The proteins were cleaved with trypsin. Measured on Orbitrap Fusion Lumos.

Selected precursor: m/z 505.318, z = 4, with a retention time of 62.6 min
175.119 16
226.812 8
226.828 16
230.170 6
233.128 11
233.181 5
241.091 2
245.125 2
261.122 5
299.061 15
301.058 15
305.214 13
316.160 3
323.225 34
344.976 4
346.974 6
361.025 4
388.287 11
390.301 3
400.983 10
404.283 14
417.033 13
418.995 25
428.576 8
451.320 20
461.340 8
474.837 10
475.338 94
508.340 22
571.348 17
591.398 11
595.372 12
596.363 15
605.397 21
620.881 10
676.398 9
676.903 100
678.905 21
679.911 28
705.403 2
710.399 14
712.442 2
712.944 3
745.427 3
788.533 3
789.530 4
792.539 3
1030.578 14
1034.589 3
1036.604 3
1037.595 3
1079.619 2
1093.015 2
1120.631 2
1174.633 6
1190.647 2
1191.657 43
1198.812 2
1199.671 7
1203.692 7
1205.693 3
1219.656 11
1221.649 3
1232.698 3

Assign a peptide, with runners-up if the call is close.
(+304.21)-VLK(+304.21)PYVDSGK(+304.21) [99%]

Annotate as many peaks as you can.
  305.214 tag ion
  404.283 b1
  451.320 y1
  475.338 b3^2
  508.340 y2
  595.372 y3
  605.397 b5^2
  710.399 y4
  712.442 b7^2
  712.944 b7^2 iso1

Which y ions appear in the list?
y1, y2, y3 and y4.

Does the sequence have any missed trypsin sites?
There are none.